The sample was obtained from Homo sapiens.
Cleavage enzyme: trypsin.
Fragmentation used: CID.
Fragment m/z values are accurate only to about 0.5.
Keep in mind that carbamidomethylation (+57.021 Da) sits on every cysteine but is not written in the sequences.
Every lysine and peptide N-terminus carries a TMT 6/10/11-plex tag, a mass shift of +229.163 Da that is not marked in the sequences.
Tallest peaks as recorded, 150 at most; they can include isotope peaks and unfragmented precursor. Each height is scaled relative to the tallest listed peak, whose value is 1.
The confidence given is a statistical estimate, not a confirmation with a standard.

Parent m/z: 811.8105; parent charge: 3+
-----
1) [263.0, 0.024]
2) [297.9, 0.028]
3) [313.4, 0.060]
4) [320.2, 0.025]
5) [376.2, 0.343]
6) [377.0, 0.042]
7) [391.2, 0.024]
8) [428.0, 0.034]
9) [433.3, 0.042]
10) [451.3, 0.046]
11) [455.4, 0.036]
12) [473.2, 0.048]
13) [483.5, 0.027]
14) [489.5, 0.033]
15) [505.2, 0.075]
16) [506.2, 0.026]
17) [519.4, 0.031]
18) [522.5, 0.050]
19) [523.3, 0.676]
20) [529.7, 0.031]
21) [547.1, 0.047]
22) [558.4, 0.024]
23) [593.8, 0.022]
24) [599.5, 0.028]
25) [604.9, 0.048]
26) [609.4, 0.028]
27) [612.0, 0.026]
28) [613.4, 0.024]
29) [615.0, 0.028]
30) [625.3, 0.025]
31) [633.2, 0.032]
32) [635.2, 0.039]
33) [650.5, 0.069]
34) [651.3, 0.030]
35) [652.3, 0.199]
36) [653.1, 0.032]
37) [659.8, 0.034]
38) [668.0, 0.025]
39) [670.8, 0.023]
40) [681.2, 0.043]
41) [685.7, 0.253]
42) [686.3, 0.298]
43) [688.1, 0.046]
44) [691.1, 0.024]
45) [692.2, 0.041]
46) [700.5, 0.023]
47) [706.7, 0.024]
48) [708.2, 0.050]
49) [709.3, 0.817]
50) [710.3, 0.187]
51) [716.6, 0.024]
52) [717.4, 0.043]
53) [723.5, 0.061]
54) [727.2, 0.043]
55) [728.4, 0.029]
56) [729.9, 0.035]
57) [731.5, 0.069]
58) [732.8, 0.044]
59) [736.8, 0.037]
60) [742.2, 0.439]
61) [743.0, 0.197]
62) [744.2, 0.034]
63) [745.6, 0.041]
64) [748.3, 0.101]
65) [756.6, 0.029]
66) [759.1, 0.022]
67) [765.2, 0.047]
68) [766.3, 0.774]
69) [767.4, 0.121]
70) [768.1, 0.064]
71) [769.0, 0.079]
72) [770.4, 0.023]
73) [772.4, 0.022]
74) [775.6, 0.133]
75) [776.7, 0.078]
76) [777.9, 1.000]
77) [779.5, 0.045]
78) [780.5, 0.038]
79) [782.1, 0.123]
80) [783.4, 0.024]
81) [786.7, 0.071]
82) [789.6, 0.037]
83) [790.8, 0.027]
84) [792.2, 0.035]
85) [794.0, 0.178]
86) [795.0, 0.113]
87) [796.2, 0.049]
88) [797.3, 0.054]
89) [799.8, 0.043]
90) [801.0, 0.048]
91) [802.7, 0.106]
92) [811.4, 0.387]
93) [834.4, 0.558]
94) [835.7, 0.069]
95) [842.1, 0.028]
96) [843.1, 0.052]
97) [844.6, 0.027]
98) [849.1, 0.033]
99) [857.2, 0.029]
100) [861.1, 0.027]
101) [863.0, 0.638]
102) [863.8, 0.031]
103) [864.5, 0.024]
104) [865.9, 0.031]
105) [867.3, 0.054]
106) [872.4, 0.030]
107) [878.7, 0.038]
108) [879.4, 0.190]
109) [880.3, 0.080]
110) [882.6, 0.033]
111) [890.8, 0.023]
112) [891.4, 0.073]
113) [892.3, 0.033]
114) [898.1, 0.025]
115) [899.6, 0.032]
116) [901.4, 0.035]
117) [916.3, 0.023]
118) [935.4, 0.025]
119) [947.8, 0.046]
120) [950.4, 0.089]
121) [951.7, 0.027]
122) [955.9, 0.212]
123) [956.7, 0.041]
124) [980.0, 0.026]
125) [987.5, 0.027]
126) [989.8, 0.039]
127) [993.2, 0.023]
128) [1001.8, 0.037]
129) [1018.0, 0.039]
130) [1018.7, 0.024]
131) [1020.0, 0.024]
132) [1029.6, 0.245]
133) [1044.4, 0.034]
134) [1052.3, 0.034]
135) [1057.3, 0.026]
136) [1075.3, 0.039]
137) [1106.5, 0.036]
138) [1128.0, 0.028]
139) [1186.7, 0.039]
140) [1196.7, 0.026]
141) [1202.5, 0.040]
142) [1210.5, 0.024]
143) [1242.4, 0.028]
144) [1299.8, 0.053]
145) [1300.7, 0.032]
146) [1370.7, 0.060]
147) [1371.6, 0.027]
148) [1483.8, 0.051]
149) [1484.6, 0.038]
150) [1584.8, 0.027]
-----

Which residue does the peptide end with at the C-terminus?
K, lysine.

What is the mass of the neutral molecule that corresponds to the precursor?
In daltons, 2432.410, from (m/z − 1.00728) × 3.

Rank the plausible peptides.
PQILSVFGDIALAIGGEFK
Match confidence: 0.99

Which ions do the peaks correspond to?
- 376.2: y1
- 523.3: y2
- 652.3: y3
- 653.1: y3 iso1
- 681.2: b4
- 686.3: b11^2
- 709.3: y4
- 742.2: b12^2
- 748.3: y5-H2O
- 766.3: y5
- 767.4: y5 iso1
- 777.9: b13^2
- 834.4: b14^2
- 863.0: b15^2
- 879.4: y6
- 880.3: y6 iso1
- 950.4: y7
- 955.9: b17^2
- 1029.6: b18^2
- 1370.7: b11
- 1371.6: b11 iso1
- 1483.8: b12
- 1484.6: b12 iso1